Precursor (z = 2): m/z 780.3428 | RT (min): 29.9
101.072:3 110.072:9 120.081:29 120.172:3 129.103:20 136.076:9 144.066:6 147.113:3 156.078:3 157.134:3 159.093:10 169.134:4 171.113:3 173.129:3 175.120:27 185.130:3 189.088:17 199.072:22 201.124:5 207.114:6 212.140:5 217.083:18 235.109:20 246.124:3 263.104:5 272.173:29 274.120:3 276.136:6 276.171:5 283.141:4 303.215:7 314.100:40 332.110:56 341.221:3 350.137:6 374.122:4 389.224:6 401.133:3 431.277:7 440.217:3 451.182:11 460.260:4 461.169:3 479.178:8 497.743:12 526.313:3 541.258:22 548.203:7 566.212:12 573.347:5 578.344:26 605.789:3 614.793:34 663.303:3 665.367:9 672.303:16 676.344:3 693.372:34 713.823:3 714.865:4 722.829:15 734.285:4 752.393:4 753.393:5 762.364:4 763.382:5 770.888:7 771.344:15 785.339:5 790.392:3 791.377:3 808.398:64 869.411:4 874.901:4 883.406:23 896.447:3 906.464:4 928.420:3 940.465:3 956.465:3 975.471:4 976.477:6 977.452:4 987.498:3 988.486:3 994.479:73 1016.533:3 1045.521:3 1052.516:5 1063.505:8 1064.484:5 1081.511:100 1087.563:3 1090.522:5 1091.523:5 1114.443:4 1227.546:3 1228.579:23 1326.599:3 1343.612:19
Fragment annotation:
101.072  immonium Q
120.081  immonium F
159.093  immonium W
175.120  y1
189.088  a2
199.072  b2-H2O
207.114  internal-FS-CO
217.083  b2
235.109  internal-FS
246.124  internal-SW-CO
263.104  internal-DF
274.120  internal-SW
276.136  internal-FQ
303.215  y2
314.100  b3-H2O
332.110  b3
350.137  internal-DFS
431.277  y3
451.182  a4
461.169  b4-H2O
479.178  b4
497.743  y7²⁺
541.258  y8²⁺
548.203  b5-H2O
566.212  b5
578.344  y4
605.789  y9-H2O²⁺
614.793  y9²⁺
663.303  y10-H2O²⁺
672.303  y10²⁺
676.344  y5-NH3
693.372  y5
713.823  y11-H2O²⁺
722.829  y11²⁺
734.285  b6-H2O
771.344  prec-H2O²⁺
790.392  y6-H2O
791.377  y6-NH3
808.398  y6
977.452  y7-NH3
994.479  y7
1063.505  y8-H2O
1064.484  y8-NH3
1081.511  y8
1228.579  y9
1343.612  y10
Match: DTDFSWDDFQKR (prob. 0.99)
Modified residues: none
Formula: C69H94N18O24
Calculated monoisotopic mass: 1558.6688 Da
Precursor mass error: +1.4 ppm
Explained intensity: 74%
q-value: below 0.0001
From protein: Methionine--tRNA ligase (metG, Q6M0E5)
Position in protein: 359-370
Order taken from the database: none

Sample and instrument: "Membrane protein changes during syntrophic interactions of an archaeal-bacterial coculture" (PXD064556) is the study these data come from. Species in the dataset: Nitratidesulfovibrio vulgaris str. Hildenborough and Methanococcus maripaludis S2. Sample conditions: material: whole cells; medium: CCMA medium, anaerobic, 37 °C; time: stationary phase. The digestion used trypsin. Fragmentation was carried out by HCD, with Orbitrap Exploris 480 as the instrument.